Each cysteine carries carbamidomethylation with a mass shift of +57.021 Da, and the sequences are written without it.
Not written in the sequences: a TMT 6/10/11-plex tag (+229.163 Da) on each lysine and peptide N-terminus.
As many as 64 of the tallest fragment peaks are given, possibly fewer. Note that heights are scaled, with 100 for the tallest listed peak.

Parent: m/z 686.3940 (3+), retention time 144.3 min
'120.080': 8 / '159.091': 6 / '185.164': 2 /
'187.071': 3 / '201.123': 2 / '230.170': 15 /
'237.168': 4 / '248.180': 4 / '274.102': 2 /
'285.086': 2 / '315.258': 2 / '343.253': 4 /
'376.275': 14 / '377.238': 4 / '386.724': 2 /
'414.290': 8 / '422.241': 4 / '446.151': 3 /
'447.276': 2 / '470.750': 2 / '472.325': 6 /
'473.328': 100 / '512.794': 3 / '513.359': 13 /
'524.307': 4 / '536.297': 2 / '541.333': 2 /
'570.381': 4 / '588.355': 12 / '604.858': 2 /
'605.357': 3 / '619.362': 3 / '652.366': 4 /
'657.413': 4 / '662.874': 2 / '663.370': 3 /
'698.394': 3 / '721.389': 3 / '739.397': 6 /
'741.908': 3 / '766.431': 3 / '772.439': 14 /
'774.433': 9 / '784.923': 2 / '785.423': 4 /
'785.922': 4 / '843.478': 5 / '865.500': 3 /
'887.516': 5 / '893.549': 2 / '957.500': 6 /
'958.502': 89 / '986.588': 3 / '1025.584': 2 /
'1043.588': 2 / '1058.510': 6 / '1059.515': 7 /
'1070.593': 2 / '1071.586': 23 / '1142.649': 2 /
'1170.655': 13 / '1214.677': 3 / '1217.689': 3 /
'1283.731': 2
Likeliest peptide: IAVGSDADIVIWDPK - 0.99
Calculated mass: 2056.1610 Da
Error: -0.4 ppm
Bond coverage: 14 of 14
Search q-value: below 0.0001
Precursor neutral mass: 2056.160 Da
Residues the ladder does not order: none
Fragment annotation:
| m/z | ion |
|---|---|
| 376.275 | y1+ |
| 473.328 | y2+ |
| 237.168 | y2++ |
| 588.355 | y3+ |
| 774.433 | y4+ |
| 887.516 | y5+ |
| 986.588 | y6+ |
| 343.253 | b1+ |
| 414.290 | b2+ |
| 513.359 | b3+ |
| 570.381 | b4+ |
| 657.413 | b5+ |
| 772.439 | b6+ |
| 843.478 | b7+ |
| 958.502 | b8+ |
| 1071.586 | b9+ |
| 1170.655 | b10+ |
| 1283.731 | b11+ |
| 541.333 | y7-H2O++ |
| 315.258 | a1+ |
| 1043.588 | a9+ |
| 187.071 | internal DA |
| 274.102 | internal SDA |
| 159.091 | immonium W |
| 230.170 | cleaved tag |

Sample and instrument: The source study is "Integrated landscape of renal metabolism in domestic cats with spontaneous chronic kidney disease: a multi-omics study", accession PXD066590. Derived from Felis catus. Sample details: material: kidney medulla. Proteolytic enzyme: trypsin. The experiment used Orbitrap Fusion Lumos as its mass spectrometer.